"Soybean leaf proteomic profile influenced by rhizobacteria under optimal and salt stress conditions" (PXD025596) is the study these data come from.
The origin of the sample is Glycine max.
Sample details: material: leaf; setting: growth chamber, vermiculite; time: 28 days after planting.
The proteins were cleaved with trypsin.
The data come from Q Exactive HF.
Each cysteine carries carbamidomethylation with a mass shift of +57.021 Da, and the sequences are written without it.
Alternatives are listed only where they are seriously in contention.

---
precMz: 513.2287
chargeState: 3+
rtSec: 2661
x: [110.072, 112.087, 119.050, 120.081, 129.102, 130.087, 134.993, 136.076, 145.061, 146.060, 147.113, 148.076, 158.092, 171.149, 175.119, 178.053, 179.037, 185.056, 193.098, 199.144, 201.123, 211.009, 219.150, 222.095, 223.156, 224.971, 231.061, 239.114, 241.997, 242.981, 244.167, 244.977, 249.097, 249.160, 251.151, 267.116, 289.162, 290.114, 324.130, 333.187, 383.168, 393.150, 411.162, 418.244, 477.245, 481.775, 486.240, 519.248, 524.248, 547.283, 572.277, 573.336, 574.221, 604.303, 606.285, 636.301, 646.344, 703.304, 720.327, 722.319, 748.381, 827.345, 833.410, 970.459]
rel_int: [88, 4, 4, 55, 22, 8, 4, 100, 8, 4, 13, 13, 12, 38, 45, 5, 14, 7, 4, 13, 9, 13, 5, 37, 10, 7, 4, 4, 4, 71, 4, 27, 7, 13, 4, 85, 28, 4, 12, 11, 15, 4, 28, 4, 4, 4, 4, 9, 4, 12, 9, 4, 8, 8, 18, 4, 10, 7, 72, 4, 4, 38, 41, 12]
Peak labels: imm H = 110.072; imm R-NH3 = 112.087; imm Y = 136.076; SG internal = 145.061; y1-NH3 = 158.092; y1 = 175.119; HI-CO internal = 223.156; HI internal = 251.151; a2 = 267.116; y2 = 289.162; GEH internal = 324.130; SGEH internal = 411.162; y4 = 519.248; y5 = 606.285; y6-NH3 = 703.304; y6 = 720.327; y7 = 833.410
Sequence: MYSGEHINSTENR [0.99]
Monoisotopic mass: 1536.6627 Da | Precursor error: +1.0 ppm | Intensity explained: 50% | Bond coverage: 6 of 12 | Residues the ladder does not order: M1-H6, T10-E11